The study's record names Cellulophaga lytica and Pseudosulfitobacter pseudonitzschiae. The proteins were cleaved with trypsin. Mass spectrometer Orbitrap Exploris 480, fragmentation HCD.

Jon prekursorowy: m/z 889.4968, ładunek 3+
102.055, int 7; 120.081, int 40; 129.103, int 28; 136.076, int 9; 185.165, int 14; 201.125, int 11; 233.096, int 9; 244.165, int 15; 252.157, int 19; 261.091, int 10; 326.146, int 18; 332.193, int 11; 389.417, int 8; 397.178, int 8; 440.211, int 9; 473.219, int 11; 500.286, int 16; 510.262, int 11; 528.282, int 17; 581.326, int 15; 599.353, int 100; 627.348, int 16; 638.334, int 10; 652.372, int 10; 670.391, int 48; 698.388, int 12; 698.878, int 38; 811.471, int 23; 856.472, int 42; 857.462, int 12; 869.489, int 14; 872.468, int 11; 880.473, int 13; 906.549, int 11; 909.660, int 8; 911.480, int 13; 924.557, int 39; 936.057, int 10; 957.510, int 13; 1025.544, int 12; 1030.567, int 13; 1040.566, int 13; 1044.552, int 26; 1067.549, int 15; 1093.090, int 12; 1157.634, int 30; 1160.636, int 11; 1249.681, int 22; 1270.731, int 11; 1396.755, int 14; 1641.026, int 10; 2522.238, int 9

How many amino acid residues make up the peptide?
The peptide has 27 residues.

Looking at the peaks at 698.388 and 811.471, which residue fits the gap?
Peak-to-peak difference 113.083; matches leucine or isoleucine (L/I), residue mass 113.084.

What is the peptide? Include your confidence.
SGVGGGIVALLPNNFIISTWAPGLNAK
Confidence in the match: confident
Other candidates: nothing close

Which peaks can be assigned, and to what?
| m/z | ion |
|---|---|
| 599.353 | y_6 |
| 670.391 | y_7 |
| 856.472 | y_8 |
| 120.081 | F immonium |
| 924.557 | b_11 |
| 1157.634 | y_11 |
| 129.103 | y_1-H2O |
| 1044.552 | y_10 |
| 811.471 | b_10 |
| 1249.681 | b_14 |
| 326.146 | PNN internal |
| 528.282 | b_7 |
| 500.286 | a_7 |
| 627.348 | b_8 |
| 1396.755 | b_15 |
| 957.510 | y_9 |
| 698.388 | b_9 |
| 510.262 | b_7-H2O |
| 906.549 | b_11-H2O |
| 473.219 | PNNF internal |
| 201.125 | y_2-NH3 |
| 332.193 | y_3 |
| 1270.731 | y_12 |

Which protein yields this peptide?
Glutaminase (glsA, F0RHL5, Cellulophaga lytica), residues 256 to 282.

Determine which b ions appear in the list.
b7, b8, b9, b10, b11, b14 and b15.

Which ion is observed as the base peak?
Assignment for m/z 599.353: y_6, i.e. the last 6 residues (PGLNAK), charge 1+.

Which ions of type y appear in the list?
y3, y6, y7, y8, y9, y10, y11 and y12.